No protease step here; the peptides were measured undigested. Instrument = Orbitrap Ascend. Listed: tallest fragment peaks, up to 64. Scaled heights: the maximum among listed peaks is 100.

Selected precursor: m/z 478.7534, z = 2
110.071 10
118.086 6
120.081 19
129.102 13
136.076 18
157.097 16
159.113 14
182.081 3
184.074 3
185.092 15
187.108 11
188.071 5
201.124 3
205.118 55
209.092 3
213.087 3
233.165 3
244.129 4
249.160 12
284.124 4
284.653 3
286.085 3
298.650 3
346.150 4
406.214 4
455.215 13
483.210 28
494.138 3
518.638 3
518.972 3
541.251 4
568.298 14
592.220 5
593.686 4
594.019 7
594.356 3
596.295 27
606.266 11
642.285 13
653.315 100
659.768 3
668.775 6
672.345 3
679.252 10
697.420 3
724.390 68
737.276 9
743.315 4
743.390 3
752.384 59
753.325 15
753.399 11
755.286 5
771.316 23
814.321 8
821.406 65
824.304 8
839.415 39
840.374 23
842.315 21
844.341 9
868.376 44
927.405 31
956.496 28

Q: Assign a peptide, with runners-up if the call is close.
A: [Gln->pyro-Glu]-QPHHIGVSV
Estimated confidence: confident, 99%

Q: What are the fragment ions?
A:
110.07	H immonium
118.09	y1
129.10	internal-GV-CO
157.10	internal-GV
187.11	y2-H2O
205.12	y2
209.09	b2
244.13	internal-GVS
298.65	b5 2+
346.15	b3
455.22	a4
483.21	b4
568.30	a5
596.30	b5
653.32	b6
724.39	a7
752.38	b7
821.41	b8-H2O
839.42	b8
956.50	p

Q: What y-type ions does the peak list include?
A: y1 and y2.